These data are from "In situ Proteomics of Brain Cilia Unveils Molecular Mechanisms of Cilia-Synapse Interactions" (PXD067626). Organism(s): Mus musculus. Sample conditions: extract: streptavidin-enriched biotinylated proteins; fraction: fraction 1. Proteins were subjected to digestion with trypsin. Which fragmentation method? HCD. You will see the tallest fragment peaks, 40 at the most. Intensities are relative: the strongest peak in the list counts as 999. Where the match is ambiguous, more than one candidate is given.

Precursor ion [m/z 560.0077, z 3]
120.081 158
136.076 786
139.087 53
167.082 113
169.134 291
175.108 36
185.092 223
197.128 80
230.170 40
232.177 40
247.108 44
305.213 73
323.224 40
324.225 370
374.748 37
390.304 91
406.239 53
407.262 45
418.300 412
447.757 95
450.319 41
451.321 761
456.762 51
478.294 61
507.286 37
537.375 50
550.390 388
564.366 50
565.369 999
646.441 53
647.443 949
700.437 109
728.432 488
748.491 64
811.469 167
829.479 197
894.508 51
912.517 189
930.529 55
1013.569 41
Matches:
#1 (tmtpro)-IFYTTTPVK(tmtpro) (confident)
Molecular formula: C68[13C]14H130N12[15N]4O20
Error: +0.9 ppm
Share of listed intensity explained: 86%
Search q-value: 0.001
Source protein: Endoribonuclease LACTB2 (Lactb2, Q99KR3)
Residues: 274-282
Neutral mass: 1677.001 Da
Residues the ladder does not order: none
Assigned peaks:
451.321: y1
550.390: y2
647.443: y3
324.225: y3 2+
748.491: y4
374.748: y4 2+
418.300: b1
565.369: b2
728.432: b3
829.479: b4
930.529: b5
811.469: b4-H2O
912.517: b5-H2O
1013.569: b6-H2O
390.304: a1
537.375: a2
700.437: a3
169.134: internal PV-CO
197.128: internal PV
120.081: imm(F)
136.076: imm(Y)
305.213: whole tag